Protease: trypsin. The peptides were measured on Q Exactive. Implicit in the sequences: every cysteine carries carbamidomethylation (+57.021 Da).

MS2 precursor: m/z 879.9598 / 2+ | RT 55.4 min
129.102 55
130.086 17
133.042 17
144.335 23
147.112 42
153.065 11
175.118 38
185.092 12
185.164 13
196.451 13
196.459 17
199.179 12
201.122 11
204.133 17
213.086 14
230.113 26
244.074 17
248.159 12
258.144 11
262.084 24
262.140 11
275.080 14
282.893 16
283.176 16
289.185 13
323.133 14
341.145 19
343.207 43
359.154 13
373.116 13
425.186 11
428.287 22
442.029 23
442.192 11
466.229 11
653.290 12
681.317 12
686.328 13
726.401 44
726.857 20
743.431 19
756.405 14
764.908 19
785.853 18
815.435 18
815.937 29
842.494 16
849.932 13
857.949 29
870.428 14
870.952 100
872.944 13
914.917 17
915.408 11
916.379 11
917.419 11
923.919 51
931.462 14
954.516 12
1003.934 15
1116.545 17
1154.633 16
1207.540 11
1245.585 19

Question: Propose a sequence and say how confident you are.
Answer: ETQTQTVEVPFRPAR [99%]

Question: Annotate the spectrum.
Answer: 870.952 is precursor-H2O^2, 726.401 is y6-NH3, 343.207 is y3, 175.118 is y1, 815.937 is y14^2 M+1, 743.431 is y6, 764.908 is y13^2, 341.145 is b3-H2O, 815.435 is y14^2, 1154.633 is y10-NH3, 842.494 is y7, 213.086 is b2-H2O, 756.405 is y13-NH3^2, 359.154 is b3, 954.516 is y8-NH3, 917.419 is b8, 442.192 is b4-H2O
Likely co-fragmented peptide: CTEENCPGTCSVEGGAHINTFDGK (3+), giving 147.112 is y1, 204.133 is y2, 262.084 is b2, 466.229 is y4, 681.317 is y6, 931.462 is y8, 1116.545 is y11, 1245.585 is y12